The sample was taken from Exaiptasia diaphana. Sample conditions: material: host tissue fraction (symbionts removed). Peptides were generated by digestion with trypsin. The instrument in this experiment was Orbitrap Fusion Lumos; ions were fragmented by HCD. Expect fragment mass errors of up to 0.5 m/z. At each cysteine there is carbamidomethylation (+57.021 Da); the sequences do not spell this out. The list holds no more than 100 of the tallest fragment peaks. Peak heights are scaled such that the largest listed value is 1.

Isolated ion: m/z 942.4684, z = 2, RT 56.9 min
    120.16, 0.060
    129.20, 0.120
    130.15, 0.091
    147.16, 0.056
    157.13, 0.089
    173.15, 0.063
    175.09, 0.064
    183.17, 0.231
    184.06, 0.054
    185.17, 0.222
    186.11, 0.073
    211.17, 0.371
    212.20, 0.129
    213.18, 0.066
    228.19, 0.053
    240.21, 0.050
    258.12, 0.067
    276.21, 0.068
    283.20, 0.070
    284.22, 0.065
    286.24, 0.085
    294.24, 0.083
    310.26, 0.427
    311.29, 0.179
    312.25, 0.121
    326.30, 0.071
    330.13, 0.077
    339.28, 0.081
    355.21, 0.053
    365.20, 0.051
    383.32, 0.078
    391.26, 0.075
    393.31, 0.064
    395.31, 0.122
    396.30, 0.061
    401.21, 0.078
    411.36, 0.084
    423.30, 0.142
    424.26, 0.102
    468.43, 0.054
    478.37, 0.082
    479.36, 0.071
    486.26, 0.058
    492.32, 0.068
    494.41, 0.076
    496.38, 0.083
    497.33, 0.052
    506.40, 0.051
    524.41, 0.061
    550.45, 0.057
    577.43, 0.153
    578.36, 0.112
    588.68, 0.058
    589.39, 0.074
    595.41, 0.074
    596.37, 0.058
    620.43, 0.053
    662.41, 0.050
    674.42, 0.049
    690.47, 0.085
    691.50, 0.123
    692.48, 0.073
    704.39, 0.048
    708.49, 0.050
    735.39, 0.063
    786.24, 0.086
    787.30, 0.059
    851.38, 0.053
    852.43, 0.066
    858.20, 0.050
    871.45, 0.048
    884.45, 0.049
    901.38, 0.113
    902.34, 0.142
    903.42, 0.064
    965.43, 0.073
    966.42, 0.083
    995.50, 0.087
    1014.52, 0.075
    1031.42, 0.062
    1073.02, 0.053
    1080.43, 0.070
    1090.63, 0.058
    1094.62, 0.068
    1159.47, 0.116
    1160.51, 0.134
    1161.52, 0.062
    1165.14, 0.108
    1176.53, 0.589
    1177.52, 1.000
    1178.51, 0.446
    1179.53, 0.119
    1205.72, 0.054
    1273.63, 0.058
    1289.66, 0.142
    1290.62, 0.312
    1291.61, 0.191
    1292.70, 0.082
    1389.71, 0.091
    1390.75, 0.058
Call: LATPLVLPNNCNWDEK
Confidence: very strong, 99%
Modified residues: only the fixed ones
Elemental formula: C83H130N22O26S
Error: -1.3 ppm
Explained intensity: 23%
From protein: GB1/RHD3-type G domain-containing protein (A0A913XZX5)
Species: Exaiptasia diaphana
Neutral mass: 1882.922 Da
Peak assignments: 147.16: y1, 276.21: y2, 391.26: y3, 851.38: y6, 965.43: y7, 1176.53: y9, 1289.66: y10, 185.17: b2, 286.24: b3, 383.32: b4, 496.38: b5, 595.41: b6, 708.49: b7, 129.20: y1-H2O, 674.42: y5-NH3, 1159.47: y9-NH3, 478.37: b5-H2O, 690.47: b7-H2O, 157.13: a2, 468.43: a5, 577.43: b6-H2O or y4, 691.50: y5 or b7-NH3